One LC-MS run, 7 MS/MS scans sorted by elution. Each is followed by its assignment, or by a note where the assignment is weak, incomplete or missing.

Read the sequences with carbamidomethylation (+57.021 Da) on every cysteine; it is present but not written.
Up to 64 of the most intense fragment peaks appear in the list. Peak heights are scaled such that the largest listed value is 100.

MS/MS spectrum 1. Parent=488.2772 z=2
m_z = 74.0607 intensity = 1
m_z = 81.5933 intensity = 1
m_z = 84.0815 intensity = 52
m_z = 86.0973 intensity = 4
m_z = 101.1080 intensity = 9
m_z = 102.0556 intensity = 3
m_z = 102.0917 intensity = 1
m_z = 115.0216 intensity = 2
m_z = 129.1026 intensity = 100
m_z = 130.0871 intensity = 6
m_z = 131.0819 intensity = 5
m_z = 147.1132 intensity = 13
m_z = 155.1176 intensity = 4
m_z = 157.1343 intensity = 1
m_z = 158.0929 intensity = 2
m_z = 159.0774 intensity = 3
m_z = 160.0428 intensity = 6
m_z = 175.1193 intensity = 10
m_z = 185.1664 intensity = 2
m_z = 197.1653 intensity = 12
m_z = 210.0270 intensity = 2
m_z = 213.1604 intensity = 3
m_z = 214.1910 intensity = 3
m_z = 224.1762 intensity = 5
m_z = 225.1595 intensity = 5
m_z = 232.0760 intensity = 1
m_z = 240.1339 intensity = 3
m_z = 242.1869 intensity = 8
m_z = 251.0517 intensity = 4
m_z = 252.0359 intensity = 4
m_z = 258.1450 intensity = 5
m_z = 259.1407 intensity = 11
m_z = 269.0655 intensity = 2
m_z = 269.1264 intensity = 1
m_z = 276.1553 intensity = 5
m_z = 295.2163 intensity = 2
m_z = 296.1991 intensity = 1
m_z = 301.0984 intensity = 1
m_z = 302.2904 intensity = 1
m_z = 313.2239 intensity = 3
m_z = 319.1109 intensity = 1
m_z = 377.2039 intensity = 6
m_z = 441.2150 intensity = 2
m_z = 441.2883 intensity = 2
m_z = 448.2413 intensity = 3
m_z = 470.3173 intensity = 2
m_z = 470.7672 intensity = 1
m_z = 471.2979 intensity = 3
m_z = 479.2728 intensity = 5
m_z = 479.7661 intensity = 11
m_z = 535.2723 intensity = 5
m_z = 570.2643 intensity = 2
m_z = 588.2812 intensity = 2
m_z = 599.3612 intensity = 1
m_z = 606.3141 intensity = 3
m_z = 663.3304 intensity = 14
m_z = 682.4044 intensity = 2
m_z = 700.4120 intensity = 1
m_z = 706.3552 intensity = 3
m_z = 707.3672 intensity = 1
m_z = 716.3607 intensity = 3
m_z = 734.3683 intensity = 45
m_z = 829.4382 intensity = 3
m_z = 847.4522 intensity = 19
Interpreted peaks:
m/z 147.11: y_1
m/z 276.16: y_2
m/z 377.20: y_3
m/z 448.24: y_4
m/z 535.27: y_5
m/z 606.31: y_6
m/z 663.33: y_7
m/z 734.37: y_8
m/z 847.45: y_9
m/z 242.19: b_2
m/z 313.22: b_3
m/z 441.29: b_5
m/z 599.36: b_7
m/z 829.44: b_9
m/z 129.10: y_1-H2O
m/z 130.09: y_1-NH3
m/z 258.15: y_2-H2O
m/z 716.36: y_8-H2O
m/z 224.18: b_2-H2O
m/z 225.16: b_2-NH3
m/z 295.22: b_3-H2O
m/z 296.20: b_3-NH3
m/z 101.11: a_1
m/z 214.19: a_2
m/z 479.27: parent-H2O++
m/z 479.77: parent-NH3++
m/z 131.08: internal AS-CO
m/z 159.08: internal AS
m/z 74.06: imm(T)
m/z 84.08: imm(K-NH3)
m/z 86.10: imm(L/I)
m/z 102.06: imm(E)
Likeliest peptide: KLAGASATEK (very strong, 99%)
Backbone bonds with an ion: 9 of 9 | From protein: 60S ribosomal protein L36 (Esi_0200_0017, D7FQH6) | Observed mass: 974.540 Da

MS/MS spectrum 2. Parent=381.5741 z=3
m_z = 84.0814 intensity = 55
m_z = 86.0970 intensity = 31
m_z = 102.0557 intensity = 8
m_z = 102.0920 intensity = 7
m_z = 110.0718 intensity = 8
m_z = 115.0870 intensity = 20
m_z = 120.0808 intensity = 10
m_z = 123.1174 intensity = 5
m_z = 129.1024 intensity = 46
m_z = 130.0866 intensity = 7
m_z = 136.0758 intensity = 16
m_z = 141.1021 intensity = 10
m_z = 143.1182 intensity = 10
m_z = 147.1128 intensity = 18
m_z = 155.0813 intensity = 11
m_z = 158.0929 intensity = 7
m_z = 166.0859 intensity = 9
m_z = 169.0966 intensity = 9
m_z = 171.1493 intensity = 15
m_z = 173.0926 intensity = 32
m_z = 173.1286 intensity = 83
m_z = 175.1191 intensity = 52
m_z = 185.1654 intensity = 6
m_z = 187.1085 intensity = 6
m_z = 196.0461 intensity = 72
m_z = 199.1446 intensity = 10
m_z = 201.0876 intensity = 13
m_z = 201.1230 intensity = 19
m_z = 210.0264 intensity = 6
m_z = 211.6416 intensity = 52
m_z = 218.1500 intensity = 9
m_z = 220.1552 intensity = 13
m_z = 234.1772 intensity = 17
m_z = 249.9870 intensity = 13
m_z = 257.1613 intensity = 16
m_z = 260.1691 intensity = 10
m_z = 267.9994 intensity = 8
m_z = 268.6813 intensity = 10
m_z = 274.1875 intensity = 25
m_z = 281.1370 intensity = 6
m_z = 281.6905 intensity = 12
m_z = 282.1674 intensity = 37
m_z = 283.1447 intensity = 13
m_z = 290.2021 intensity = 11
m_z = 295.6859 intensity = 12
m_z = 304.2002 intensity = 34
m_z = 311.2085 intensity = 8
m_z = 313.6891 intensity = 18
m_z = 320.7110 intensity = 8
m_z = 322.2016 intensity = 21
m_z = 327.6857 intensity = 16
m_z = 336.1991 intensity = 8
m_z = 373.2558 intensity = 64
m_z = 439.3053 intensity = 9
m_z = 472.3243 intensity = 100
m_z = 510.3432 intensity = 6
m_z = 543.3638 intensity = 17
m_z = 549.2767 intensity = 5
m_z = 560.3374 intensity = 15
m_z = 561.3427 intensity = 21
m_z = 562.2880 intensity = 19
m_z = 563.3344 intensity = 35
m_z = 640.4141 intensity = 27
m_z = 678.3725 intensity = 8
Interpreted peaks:
m/z 175.12: y_1
m/z 274.19: y_2
m/z 373.26: y_3
m/z 472.32: y_4
m/z 543.36: y_5
m/z 640.41: y_6
m/z 320.71: y_6++
m/z 129.10: b_2++
m/z 336.20: b_6++
m/z 158.09: y_1-NH3
m/z 257.16: y_2-NH3
m/z 439.31: b_4-CH4SO
m/z 327.69: b_6-NH3++
m/z 84.08: imm(K-NH3)
Likeliest peptide: KKVM(+15.99)PAVVVR (very strong, 99%)
Backbone bonds with an ion: 7 of 9 | From protein: 60S ribosomal protein L23 (Esi_0174_0048, D8LGN4) | Observed mass: 1141.700 Da

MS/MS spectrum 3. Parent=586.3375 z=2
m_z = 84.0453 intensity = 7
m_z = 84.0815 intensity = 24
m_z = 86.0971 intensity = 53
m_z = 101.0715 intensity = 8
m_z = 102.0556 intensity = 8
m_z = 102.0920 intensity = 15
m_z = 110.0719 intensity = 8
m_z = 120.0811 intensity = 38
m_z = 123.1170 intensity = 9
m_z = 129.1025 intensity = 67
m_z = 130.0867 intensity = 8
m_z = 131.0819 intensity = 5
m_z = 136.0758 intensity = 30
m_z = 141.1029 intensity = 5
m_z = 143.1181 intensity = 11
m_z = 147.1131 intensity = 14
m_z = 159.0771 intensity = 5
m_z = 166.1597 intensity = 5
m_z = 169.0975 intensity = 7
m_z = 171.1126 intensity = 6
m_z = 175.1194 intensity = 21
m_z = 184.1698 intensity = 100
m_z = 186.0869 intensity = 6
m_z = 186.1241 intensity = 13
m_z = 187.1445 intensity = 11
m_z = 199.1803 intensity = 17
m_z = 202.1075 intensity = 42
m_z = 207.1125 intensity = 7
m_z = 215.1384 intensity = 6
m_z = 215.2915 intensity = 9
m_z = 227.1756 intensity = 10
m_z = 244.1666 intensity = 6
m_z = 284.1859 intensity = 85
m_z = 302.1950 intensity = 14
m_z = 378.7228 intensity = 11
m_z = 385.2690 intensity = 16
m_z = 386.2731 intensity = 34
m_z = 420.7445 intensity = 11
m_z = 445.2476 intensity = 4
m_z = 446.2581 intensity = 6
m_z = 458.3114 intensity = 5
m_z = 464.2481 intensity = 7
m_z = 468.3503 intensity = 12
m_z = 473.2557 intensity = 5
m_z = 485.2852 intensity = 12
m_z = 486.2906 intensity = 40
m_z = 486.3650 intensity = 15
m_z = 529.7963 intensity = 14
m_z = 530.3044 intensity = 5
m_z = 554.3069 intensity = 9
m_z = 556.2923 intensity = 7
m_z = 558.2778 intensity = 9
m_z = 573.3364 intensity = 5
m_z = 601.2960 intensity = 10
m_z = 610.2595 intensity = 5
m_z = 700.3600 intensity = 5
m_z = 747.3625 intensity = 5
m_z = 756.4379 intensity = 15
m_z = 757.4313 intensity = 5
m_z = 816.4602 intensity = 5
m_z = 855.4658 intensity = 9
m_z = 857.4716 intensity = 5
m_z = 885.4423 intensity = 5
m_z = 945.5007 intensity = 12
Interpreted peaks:
m/z 175.12: y_1
m/z 458.31: y_4
m/z 573.34: y_5
m/z 816.46: y_7
m/z 945.50: y_8
m/z 473.26: y_8++
m/z 529.80: y_9++
m/z 227.18: b_2
m/z 464.25: y_8-H2O++
m/z 199.18: a_2
m/z 84.05: imm(E-H2O)
m/z 84.08: imm(K-NH3)
m/z 86.10: imm(L/I)
m/z 102.06: imm(E)
Likeliest peptide: ILEDKDLAVR (very strong, 99%)
Backbone bonds with an ion: 6 of 9 | From protein: ATP-dependent Clp protease ATP-binding subunit clpA homolog (clpC, D1J7B8) | Observed mass: 1170.660 Da

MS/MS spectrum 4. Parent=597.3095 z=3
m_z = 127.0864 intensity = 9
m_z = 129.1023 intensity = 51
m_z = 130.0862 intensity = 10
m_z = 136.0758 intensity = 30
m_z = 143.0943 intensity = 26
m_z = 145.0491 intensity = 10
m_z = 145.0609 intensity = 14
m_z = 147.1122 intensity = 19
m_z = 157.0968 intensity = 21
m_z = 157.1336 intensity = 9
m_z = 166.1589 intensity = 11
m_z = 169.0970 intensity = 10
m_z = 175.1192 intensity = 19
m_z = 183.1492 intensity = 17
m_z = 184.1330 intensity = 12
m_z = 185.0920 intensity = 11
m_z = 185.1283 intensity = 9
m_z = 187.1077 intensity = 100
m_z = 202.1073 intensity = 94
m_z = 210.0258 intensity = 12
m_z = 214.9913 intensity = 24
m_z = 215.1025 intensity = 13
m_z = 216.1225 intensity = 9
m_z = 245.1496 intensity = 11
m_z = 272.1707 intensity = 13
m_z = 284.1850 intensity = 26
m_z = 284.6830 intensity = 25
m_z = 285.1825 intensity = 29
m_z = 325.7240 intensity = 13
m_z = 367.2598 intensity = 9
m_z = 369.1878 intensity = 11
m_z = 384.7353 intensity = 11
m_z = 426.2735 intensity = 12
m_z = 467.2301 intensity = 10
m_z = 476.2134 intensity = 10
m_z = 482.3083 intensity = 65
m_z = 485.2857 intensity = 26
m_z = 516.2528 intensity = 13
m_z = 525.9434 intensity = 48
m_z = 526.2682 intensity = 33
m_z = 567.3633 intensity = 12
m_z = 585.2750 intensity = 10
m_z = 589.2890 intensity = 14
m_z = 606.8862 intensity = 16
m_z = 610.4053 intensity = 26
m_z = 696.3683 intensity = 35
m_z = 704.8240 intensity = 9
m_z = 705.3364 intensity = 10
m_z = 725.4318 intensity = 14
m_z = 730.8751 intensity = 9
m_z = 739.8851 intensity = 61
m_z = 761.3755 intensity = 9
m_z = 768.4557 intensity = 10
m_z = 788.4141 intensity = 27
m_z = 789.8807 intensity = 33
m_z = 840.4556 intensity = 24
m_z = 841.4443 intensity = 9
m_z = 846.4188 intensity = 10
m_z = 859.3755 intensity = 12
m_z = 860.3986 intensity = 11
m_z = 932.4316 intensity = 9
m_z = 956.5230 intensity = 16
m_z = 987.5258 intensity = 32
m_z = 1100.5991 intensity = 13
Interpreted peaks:
m/z 175.12: y_1
m/z 272.17: y_2
m/z 482.31: y_4
m/z 610.41: y_5
m/z 725.43: y_6
m/z 840.46: y_7
m/z 987.53: y_8
m/z 1100.60: y_9
m/z 696.37: y_12++
m/z 739.89: y_13++
m/z 788.41: y_14++
m/z 525.94: y_14+++
m/z 215.10: b_2
m/z 730.88: y_13-H2O++
m/z 187.11: a_2
m/z 476.21: internal PSGSF
Likeliest peptide: DVPSGSFLFDDKPLPR (very strong, 99%)
Backbone bonds with an ion: 11 of 15 | From protein: Glucose-6-phosphate 1-dehydrogenase (G6PDH, D7FLD0) | Observed mass: 1788.907 Da

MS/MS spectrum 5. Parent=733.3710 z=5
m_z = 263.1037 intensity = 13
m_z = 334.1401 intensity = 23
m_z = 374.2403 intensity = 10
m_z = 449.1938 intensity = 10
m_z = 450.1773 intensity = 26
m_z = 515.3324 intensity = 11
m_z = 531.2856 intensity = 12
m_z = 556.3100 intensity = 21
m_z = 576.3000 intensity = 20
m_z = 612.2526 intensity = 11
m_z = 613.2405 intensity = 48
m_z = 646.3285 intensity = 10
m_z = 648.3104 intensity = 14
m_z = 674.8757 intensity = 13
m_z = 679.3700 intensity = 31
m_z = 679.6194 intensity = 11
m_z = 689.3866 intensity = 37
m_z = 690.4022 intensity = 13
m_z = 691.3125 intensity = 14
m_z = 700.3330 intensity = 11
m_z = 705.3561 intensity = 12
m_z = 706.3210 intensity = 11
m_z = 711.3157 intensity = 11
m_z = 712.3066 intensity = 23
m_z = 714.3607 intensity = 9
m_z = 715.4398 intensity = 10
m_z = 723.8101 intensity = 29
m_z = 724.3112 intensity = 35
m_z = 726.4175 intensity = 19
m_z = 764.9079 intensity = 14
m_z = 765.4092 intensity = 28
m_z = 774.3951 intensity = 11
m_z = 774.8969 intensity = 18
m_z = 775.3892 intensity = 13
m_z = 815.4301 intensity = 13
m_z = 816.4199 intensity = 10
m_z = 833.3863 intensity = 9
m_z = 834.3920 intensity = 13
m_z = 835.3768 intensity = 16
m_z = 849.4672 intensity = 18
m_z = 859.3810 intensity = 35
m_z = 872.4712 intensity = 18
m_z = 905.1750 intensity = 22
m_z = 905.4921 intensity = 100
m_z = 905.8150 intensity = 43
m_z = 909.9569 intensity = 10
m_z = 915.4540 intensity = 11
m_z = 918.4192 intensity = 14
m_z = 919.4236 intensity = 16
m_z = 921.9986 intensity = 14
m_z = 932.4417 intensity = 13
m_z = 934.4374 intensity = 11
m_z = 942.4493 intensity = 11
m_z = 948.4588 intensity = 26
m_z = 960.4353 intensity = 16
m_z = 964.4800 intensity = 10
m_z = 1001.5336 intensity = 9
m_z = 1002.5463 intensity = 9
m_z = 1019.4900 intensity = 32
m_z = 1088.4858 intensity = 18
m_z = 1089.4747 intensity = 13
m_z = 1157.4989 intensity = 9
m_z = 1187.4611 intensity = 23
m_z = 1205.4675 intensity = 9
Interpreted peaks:
m/z 374.24: y_4
m/z 576.30: y_6
m/z 689.39: y_7
m/z 556.31: b_6
m/z 726.42: b_8
m/z 964.48: b_19++
Likeliest peptide: KAGAEVIGISSDADHTEFVKENNLSM(+15.99)TLLSDIGGK (weak, 60%)
Observed mass: 3661.819 Da

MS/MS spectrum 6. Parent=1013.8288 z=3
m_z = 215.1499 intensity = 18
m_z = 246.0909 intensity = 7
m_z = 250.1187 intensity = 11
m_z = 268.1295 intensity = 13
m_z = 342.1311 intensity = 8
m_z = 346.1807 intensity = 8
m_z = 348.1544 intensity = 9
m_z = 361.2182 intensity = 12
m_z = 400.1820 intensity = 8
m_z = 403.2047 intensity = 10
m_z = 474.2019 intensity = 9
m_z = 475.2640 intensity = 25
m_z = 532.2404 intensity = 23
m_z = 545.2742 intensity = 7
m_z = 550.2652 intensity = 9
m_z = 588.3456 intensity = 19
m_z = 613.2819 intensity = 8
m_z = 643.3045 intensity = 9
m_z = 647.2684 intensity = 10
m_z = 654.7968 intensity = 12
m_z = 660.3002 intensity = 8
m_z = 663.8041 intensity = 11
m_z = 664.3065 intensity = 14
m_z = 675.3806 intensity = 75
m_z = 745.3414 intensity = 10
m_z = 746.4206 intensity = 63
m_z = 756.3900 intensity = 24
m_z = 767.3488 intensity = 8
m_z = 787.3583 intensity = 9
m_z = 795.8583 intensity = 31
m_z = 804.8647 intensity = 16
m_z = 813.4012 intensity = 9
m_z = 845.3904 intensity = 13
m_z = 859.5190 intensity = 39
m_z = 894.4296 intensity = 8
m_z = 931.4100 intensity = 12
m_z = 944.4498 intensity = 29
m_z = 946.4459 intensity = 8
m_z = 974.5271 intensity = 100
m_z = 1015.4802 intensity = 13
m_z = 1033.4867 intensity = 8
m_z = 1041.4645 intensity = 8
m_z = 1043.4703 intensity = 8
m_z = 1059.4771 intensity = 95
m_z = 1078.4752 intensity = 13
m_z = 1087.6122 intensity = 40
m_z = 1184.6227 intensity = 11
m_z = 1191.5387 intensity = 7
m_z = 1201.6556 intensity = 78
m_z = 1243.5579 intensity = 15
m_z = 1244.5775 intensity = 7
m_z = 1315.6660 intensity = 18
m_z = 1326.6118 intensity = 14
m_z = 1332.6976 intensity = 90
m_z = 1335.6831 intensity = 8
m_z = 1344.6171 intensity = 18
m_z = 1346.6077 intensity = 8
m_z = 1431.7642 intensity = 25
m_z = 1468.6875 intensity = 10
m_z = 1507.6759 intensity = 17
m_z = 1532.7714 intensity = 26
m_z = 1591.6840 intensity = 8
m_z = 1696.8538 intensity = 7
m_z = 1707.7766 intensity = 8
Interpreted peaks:
m/z 361.22: y_3
m/z 475.26: y_4
m/z 588.35: y_5
m/z 675.38: y_6
m/z 746.42: y_7
m/z 974.53: y_9
m/z 1087.61: y_10
m/z 1201.66: y_11
m/z 1332.70: y_12
m/z 1431.76: y_13
m/z 400.18: b_5
m/z 643.30: b_7
m/z 756.39: b_8
m/z 813.40: b_9
m/z 944.45: b_10
m/z 1059.48: b_11
m/z 1243.56: b_13
m/z 1344.62: b_14
m/z 1507.68: b_15
m/z 804.86: b_16++
m/z 1707.78: b_17
m/z 1033.49: b_20++
m/z 1184.62: y_11-NH3
m/z 1315.67: y_12-NH3
m/z 1041.46: b_11-H2O
m/z 613.28: b_13-H2O++
m/z 1326.61: b_14-H2O
m/z 663.80: b_14-H2O++
m/z 745.34: b_15-H2O++
m/z 1591.68: b_16-NH3
m/z 795.86: b_16-H2O++
m/z 845.39: b_17-H2O++
m/z 246.09: internal MN
m/z 474.20: internal MNLD
m/z 664.31: b_14-H2O++ isotope
Likeliest peptide: AEAGAKDLGMDPSTYTVMNLDLASLNSVR (very strong, 99%)
Backbone bonds with an ion: 19 of 28 | From protein: protochlorophyllide reductase (POR, D8LBZ8) | Observed mass: 3038.465 Da

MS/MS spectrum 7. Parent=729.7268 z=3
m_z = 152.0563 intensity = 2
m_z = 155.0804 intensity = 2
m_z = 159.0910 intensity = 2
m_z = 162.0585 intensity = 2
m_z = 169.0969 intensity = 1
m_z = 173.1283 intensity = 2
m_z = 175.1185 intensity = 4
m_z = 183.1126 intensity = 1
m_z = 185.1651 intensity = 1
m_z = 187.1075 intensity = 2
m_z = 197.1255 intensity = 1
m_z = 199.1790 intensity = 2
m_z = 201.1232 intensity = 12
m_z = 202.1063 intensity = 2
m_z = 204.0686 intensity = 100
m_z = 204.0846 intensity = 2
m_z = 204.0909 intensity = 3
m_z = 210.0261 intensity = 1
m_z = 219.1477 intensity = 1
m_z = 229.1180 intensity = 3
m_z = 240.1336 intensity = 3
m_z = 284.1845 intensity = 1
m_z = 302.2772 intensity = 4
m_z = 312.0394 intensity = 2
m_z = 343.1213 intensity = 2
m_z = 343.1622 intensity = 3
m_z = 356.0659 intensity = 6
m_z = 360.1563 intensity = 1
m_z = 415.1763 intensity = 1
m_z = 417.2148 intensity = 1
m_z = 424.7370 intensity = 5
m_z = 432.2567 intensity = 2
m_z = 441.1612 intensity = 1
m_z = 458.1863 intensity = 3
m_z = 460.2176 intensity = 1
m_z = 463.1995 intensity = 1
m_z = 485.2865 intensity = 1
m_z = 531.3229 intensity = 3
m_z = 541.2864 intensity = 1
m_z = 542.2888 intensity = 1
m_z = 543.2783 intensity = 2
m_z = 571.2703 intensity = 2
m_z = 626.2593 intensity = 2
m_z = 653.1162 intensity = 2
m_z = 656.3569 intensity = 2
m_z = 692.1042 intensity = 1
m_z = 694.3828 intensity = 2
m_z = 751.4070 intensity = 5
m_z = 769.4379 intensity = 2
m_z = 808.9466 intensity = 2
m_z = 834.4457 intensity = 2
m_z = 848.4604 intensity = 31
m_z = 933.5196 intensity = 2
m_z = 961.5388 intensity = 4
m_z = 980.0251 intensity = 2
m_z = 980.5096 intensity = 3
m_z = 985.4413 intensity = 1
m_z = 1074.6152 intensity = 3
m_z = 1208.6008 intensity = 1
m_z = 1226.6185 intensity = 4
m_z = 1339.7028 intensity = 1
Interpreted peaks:
m/z 175.12: y_1
m/z 432.26: y_4
m/z 531.32: y_5
m/z 694.38: y_6
m/z 751.41: y_7
m/z 848.46: y_8
m/z 424.74: y_8++
m/z 961.54: y_9
m/z 1074.62: y_10
m/z 808.95: y_15++
m/z 980.03: y_18++
m/z 229.12: b_2
m/z 343.16: b_3
m/z 458.19: b_4
m/z 571.27: b_5
m/z 985.44: b_9
m/z 1226.62: b_11
m/z 1339.70: b_12
m/z 441.16: b_4-NH3
m/z 1208.60: b_11-H2O
m/z 201.12: a_2
m/z 543.28: a_5
m/z 417.21: internal PGYV
Likeliest peptide: DLNDIADVEKLLPGYVSGIR (very strong, 99%)
Backbone bonds with an ion: 13 of 19 | From protein: inorganic diphosphatase (IPY, D7FKG7) | Observed mass: 2186.159 Da

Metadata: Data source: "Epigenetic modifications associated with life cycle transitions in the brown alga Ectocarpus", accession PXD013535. The analysed material came from Ectocarpus siliculosus. Digestion of the proteins employed trypsin. The mass spectrometer used was Q Exactive HF-X, with HCD as the fragmentation method.